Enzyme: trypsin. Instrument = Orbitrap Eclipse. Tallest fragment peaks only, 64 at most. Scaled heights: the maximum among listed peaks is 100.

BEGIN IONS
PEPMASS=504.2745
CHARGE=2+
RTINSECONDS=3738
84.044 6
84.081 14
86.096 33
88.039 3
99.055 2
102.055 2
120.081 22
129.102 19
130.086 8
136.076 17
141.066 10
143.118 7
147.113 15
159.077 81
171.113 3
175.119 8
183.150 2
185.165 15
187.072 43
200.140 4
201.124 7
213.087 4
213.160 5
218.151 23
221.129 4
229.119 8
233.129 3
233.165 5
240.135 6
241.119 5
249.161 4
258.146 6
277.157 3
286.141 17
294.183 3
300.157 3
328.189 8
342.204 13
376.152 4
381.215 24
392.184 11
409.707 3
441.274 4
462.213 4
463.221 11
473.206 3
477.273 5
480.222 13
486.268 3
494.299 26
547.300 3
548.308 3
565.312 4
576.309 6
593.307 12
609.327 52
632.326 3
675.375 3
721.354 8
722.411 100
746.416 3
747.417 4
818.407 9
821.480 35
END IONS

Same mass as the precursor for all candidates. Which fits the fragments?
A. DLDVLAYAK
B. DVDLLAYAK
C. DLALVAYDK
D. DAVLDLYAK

D, peptide DAVLDLYAK. A count of matched b and y ions gives 4 for A, 3 for B, 4 for C and 9 for D.

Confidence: 99%
What each peak is: K-NH3 immonium (84.081); L/I immonium (86.096); a1 (88.039); y1-H2O (129.102); y1-NH3 (130.086); Y immonium (136.076); int(AV-CO) (143.118); y1 (147.113); a2 (159.077); int(AV) (171.113); int(VL-CO) (185.165); b2 (187.072); y2-H2O (200.140); y2-NH3 (201.124); int(VL) (213.160); y2 (218.151); int(LD) (229.119); int(LY-CO) (249.161); a3 (258.146); int(LY) (277.157); b3 (286.141); int(VLD) (328.189); int(LDL) (342.204); y3 (381.215); int(DLY) (392.184); int(VLDL) (441.274); int(DLYA) (463.221); y4-NH3 (477.273); y4 (494.299); y5 (609.327); y6 (722.411); y7 (821.480)